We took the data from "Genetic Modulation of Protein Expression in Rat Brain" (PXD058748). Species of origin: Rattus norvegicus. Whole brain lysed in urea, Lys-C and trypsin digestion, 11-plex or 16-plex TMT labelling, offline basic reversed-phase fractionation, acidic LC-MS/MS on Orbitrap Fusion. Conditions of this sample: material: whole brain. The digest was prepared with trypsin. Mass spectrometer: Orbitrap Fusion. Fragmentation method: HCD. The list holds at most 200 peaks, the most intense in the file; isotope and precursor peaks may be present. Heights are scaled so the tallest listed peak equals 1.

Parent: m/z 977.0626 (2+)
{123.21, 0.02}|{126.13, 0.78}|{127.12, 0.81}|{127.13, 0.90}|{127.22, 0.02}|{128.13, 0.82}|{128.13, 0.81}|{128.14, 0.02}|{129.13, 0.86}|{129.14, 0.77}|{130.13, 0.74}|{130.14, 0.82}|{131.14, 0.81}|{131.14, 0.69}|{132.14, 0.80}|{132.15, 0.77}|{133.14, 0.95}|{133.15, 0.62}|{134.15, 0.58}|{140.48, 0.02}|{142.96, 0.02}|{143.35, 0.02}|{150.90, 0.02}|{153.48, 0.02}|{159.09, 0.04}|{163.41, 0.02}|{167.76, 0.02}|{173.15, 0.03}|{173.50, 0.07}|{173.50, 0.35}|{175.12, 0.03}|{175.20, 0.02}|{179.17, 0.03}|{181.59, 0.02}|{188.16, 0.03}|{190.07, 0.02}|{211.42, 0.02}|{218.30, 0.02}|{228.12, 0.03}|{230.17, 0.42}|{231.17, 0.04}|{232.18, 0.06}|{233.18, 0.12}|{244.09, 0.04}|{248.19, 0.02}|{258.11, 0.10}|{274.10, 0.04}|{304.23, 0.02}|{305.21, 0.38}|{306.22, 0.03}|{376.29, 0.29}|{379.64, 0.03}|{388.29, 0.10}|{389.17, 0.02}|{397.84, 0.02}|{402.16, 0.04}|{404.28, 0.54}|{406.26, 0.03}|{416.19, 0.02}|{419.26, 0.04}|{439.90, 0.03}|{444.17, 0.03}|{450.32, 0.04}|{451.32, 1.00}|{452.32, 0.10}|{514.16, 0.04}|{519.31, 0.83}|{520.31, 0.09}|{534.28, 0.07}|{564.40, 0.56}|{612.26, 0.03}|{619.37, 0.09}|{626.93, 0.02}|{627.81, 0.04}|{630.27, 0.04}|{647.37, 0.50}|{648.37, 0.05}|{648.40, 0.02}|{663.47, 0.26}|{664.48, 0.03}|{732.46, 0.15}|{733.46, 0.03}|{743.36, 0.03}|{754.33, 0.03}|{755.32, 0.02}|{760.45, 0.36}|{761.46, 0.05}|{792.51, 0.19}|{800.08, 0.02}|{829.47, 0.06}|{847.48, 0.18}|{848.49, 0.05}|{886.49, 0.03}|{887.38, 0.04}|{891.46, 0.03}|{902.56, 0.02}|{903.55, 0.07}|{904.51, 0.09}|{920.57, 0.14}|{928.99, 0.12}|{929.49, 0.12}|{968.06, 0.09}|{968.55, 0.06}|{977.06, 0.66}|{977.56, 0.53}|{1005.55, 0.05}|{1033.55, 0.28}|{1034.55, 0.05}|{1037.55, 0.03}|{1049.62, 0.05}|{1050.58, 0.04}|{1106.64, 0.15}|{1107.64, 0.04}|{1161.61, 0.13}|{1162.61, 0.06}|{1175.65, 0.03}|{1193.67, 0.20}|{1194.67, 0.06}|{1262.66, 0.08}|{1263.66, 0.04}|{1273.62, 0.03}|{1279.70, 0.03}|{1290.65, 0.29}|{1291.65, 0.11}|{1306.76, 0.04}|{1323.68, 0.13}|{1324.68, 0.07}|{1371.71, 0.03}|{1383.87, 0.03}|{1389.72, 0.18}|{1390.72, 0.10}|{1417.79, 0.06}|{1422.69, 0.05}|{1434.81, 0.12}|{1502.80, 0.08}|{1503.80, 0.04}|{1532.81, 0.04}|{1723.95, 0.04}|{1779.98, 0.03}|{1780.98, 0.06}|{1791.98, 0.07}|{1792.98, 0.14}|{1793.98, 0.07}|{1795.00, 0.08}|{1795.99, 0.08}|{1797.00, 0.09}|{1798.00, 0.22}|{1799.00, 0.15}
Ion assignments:
ion	m/z
y1 +K(+304.21)	451.32
y2 +L	564.40
y3 +V	663.47
y4 +E	792.51
y5 +Q	920.57
y6 +E	1049.62
y7 +G	1106.64
y8 +S	1193.67
y9 +L	1306.76
y10 +Q	1434.81
b1 +(+304.21)-V	404.28
b2 +D	519.31
b3 +Q	647.37
b4 +L	760.45
b5 +S	847.48
b6 +G	904.51
b7 +E	1033.55
b8 +Q	1161.61
b9 +E	1290.65
b10 +V	1389.72
b11 +L	1502.80
y5-H2O	902.56
y5-NH3	903.55
y8-H2O	1175.65
y10-NH3	1417.79
y11-NH3	1532.81
b5-H2O	829.47
b6-H2O	886.49
b9-NH3	1273.62
b10-H2O	1371.71
a1	376.29
a3	619.37
a4	732.46
a7	1005.55
a9	1262.66
parent-H2O^2	968.06
parent^2	977.06
int(DQ)	244.09
int(EQ)	258.11
int(SGE)	274.10
int(SGEQ)	402.16
int(GEQE)	444.17
intact tag	305.21
tag reporter	126.13
tag reporter	127.12
tag reporter	127.13
tag reporter	128.13
tag reporter	128.13
tag reporter	128.14
tag reporter	129.13
tag reporter	129.14
tag reporter	130.13
tag reporter	130.14
tag reporter	131.14
tag reporter	131.14
tag reporter	132.14
tag reporter	132.15
tag reporter	133.14
tag reporter	133.15
tag reporter	134.15
intact tag iso1	306.22
y1 iso1	452.32
b2 iso1	520.31
b3 iso1	648.37
y3 iso1	664.48
a4 iso1	733.46
b4 iso1	761.46
b5 iso1	848.49
parent-H2O^2 iso1	968.55
parent^2 iso1	977.56
b7 iso1	1034.55
y7 iso1	1107.64
b8 iso1	1162.61
y8 iso1	1194.67
a9 iso1	1263.66
b9 iso1	1291.65
b10 iso1	1390.72
b11 iso1	1503.80
Proposed peptide: (+304.21)-VDQLSGEQEVLK(+304.21)
ID confidence: near certain, 99%
Also possible: none in contention
PTMs: a TMTpro tag on the N-terminus and a TMTpro tag on K12
Chemical formula: C73[13C]14H147N17[15N]4O28
Calculated mass: 1952.1076 Da
From protein: C-Jun-amino-terminal kinase-interacting protein 3 (Mapk8ip3, E9PSK7)
Order not shown by the fragments: none